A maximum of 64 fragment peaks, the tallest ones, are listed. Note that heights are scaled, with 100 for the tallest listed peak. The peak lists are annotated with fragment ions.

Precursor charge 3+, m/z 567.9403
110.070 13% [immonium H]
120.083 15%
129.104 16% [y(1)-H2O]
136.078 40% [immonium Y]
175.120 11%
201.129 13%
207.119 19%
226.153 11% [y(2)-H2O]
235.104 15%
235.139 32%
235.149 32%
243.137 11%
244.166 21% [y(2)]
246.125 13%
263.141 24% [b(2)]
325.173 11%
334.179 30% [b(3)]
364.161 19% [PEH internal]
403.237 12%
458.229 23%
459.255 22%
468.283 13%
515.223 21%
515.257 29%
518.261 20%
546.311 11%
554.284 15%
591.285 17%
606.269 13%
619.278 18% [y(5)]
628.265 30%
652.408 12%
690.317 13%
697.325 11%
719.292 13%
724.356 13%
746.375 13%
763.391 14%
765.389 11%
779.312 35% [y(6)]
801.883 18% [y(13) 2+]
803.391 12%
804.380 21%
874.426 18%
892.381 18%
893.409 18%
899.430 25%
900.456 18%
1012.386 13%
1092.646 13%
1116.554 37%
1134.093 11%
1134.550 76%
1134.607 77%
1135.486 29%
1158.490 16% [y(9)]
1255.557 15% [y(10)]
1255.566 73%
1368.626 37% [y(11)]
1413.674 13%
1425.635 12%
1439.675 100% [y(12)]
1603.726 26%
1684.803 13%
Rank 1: VYALPEHIC[Carbamidomethyl]TC[Carbamidomethyl]NPK (0.99)
Mass error: -1.4 ppm; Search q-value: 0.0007; Observed mass: 1700.799 Da

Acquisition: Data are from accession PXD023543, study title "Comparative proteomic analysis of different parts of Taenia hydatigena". Source organism: Taenia hydatigena. The digesting enzyme was trypsin. The instrument was TripleTOF 5600.